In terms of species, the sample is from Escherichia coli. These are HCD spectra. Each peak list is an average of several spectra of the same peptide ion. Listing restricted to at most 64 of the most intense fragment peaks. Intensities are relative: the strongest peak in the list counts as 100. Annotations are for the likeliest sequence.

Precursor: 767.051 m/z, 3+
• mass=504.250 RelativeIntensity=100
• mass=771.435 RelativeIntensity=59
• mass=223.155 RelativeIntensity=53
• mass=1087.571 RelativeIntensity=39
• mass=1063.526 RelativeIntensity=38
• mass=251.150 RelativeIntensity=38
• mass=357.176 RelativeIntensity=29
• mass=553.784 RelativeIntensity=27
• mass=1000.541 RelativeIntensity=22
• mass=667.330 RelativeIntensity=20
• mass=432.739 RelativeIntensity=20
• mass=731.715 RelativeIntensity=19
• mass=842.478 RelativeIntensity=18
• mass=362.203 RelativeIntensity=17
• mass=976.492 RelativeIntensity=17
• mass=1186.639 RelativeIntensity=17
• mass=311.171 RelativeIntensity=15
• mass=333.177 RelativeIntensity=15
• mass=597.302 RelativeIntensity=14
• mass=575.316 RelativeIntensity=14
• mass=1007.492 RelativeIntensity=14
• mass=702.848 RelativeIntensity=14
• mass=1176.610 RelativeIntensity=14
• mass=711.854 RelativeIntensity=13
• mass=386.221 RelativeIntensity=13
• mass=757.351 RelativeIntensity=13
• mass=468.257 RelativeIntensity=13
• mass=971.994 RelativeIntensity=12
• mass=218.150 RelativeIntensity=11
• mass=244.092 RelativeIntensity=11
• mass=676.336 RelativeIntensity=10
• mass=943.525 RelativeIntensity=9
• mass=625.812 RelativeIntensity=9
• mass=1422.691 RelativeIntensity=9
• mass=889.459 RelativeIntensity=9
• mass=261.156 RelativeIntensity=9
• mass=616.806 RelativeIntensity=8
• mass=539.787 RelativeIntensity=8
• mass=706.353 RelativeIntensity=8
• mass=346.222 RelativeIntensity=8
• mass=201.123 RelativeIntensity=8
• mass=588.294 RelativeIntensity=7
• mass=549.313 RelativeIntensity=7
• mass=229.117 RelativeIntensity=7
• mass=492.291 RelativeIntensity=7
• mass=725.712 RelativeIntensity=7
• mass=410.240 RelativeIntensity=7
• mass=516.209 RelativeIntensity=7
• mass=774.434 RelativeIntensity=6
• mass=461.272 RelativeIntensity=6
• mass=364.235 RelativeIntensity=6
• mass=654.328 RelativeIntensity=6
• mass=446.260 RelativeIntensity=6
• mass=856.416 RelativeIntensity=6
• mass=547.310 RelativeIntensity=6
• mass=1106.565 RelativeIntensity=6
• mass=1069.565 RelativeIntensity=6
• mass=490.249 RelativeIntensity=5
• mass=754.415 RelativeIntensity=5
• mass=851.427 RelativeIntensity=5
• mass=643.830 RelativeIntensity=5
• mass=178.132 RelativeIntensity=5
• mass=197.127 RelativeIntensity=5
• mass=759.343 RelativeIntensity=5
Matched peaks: y7 (771.435); a2 (223.155); y11 (1087.571); b2 (251.150); y10 (1000.541); y8 (842.478); y3 (362.203); y12 (1186.639); int(PVN) (311.171); y5 (575.316); y7^2+ (386.221); y9 (943.525); y2 (261.156); b3-18 (346.222); b5 (549.313); b4 (492.291); int(PVNV) (410.240); y4 (461.272); b3 (364.235); y11-18 (1069.565); y7-17 (754.415)
ID: HIIQGPM[Oxidation]Y[Acetyl]DVSGTAPVNVTNK
How sure: 98%
PTMs: oxidation on M7 and acetylation on Y8; Chemical formula: C100H159N27O33S; Matched intensity: 39%; Backbone bonds with an ion: 14 of 20; Species: Escherichia coli; Order not fixed by the main ion series: H1-I2, P6-D9, P15-V16, N20-K21